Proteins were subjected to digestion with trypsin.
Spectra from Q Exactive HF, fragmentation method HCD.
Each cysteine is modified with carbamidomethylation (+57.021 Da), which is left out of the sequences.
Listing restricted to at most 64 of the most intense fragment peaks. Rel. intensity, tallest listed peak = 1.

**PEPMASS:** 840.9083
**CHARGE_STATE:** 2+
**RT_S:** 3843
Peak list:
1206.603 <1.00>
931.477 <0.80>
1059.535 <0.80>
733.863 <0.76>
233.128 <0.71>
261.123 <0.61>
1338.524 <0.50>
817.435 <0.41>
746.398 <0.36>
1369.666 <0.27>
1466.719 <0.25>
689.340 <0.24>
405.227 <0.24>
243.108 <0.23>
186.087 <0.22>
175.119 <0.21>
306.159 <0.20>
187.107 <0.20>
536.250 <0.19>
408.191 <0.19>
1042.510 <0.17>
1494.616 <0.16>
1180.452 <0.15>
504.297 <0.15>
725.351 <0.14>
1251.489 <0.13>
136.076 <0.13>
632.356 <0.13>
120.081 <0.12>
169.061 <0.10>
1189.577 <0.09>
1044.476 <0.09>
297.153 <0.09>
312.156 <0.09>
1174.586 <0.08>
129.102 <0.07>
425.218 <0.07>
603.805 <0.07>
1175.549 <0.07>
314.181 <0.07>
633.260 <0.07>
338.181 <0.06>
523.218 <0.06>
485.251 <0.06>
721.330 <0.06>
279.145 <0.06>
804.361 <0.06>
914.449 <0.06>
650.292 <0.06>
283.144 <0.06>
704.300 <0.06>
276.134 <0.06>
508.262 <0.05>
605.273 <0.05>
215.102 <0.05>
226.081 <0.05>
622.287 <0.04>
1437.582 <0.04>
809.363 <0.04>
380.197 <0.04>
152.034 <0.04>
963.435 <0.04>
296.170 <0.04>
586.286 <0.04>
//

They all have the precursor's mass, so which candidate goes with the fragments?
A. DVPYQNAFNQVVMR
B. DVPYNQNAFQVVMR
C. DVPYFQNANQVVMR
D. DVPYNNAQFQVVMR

Choice C (DVPYFQNANQVVMR). b and y ions matched to peaks: 13 for A, 12 for B, 17 for C and 12 for D.

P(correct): 99%
Annotated peaks:
- 1206.603: y10
- 931.477: y8
- 1059.535: y9
- 733.863: y12++
- 233.128: internal PY-CO
- 261.123: internal PY
- 817.435: y7
- 746.398: y6
- 1369.666: y11
- 1466.719: y12
- 405.227: y3
- 243.108: internal QN
- 186.087: internal NA
- 175.119: y1
- 306.159: y2
- 187.107: a2
- 536.250: internal PYFQ
- 408.191: internal PYF
- 1042.510: y9-NH3
- 504.297: y4
- 725.351: y12-NH3++
- 136.076: immonium Y
- 632.356: y5
- 120.081: immonium F
- 1189.577: y10-NH3
- 312.156: b3
- 603.805: y10++
- 721.330: internal PYFQNA
- 914.449: y8-NH3
- 650.292: internal PYFQN
- 276.134: internal FQ
- 215.102: b2
- 622.287: b5